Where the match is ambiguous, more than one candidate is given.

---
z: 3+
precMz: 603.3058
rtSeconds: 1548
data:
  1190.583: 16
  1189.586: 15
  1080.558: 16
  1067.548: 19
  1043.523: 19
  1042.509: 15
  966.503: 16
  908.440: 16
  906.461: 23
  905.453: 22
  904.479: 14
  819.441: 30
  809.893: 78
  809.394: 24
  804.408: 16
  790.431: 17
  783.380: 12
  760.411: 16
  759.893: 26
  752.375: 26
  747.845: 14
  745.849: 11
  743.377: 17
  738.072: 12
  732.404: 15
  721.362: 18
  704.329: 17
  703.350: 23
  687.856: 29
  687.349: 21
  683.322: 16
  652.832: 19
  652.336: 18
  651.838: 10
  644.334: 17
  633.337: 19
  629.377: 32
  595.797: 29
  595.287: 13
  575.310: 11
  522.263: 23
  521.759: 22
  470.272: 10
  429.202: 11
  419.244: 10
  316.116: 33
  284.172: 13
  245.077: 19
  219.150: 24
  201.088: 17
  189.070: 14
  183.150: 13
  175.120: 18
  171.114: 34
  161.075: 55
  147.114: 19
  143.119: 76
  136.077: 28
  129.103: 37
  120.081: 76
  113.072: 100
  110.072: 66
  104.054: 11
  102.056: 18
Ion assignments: 147.11 (y1), 284.17 (y2), 470.27 (y4), 633.34 (y5), 732.40 (y6), 819.44 (y7), 966.50 (y8), 1080.56 (y9), 171.11 (b2), 429.20 (b4), 129.10 (y1-H2O), 652.83 (y11-H2O++), 143.12 (a2), 316.12 (int(EEG)), 102.06 (immonium E), 110.07 (immonium H), 120.08 (immonium F), 136.08 (immonium Y)
Rank 1: AVEEGLENFSVYSVHK
P(correct): 99%
Modified residues: none
Calculated mass: 1806.8788 Da
Precursor mass error: +9.3 ppm
Share of listed intensity explained: 35%
Bond coverage: 10 of 15
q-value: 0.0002
From protein: Hydrogenase expression/formation protein HypD (DEACI_0829, A0A8S0XVB3)
Protein positions: 169-184
Taxon: Acididesulfobacillus acetoxydans
Observed mass: 1806.896 Da
Residues the ladder does not order: A1-V2, G5-E7, S13-V14

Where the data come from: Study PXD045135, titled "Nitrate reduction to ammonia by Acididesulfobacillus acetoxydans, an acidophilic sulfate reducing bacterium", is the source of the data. Material from Acididesulfobacillus acetoxydans was analysed. Recorded for this sample: strain: DSM 29876; material: cells; medium: anoxic basal medium with glycerol and yeast extract; time: mid-exponential phase; treatment: nitrate as electron acceptor (20 mM nitrate). Digested with trypsin. The peptide ions were fragmented by HCD; the mass spectrometer was Orbitrap Exploris 480.